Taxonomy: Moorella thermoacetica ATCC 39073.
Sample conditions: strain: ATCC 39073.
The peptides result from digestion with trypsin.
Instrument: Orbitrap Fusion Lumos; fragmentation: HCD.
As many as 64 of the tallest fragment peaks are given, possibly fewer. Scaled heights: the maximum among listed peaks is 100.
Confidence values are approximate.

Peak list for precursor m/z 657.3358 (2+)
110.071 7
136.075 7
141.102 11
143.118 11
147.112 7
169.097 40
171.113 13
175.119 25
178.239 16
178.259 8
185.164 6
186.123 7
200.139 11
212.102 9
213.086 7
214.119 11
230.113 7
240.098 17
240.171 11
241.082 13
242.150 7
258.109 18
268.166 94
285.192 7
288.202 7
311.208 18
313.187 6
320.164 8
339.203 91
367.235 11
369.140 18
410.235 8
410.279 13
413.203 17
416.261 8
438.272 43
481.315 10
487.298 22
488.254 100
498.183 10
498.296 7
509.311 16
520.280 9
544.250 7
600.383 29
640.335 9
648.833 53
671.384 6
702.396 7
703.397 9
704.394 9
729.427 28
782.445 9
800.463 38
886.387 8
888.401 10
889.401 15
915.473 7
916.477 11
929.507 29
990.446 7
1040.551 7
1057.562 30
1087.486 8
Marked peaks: 110.071: H immonium | 186.123: a3 | 214.119: b3 | 285.192: a4 | 313.187: b4 | 509.311: b6-H2O | 648.833: precursor-NH3++ | 888.401: y9
Match: AAAVITETGGLSSH
How sure: 0.30
Alternatives: nothing close